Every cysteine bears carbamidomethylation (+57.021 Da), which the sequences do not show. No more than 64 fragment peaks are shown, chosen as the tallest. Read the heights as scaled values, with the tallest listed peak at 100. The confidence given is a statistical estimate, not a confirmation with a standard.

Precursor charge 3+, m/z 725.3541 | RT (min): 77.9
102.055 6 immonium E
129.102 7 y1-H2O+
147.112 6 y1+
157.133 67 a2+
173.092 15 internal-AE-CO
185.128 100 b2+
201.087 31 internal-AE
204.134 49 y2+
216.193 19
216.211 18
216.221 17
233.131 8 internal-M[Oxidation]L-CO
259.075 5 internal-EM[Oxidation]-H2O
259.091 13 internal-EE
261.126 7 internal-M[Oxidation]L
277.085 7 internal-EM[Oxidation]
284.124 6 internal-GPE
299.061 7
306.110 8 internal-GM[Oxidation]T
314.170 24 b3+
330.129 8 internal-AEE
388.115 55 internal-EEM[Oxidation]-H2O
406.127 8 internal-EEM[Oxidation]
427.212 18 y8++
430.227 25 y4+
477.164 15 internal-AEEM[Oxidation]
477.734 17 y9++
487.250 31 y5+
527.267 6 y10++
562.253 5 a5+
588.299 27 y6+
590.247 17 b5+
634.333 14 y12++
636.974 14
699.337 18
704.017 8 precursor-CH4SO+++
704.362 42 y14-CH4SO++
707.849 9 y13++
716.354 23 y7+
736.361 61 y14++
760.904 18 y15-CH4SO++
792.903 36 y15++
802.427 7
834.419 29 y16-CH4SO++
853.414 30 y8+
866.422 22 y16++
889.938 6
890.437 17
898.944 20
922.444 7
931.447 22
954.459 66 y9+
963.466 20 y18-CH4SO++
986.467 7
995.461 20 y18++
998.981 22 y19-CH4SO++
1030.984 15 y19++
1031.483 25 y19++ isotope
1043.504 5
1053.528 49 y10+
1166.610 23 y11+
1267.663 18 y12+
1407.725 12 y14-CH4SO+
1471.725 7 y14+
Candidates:
* IAEEM[Oxidation]LGM[Oxidation]TLVTHQTGPEGK | secure, 99%
Mods: oxidation on M5 and oxidation on M8; Elemental formula: C91H152N24O33S2; Precursor error: +0.4 ppm; Intensity explained: 86%; Measured neutral mass: 2173.040 Da

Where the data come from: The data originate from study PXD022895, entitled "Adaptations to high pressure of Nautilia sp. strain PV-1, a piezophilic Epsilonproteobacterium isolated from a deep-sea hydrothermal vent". The sample analysed here came from Nautilia sp. PV-1. Digestion enzyme: trypsin. Instrument for these spectra: Q Exactive HF.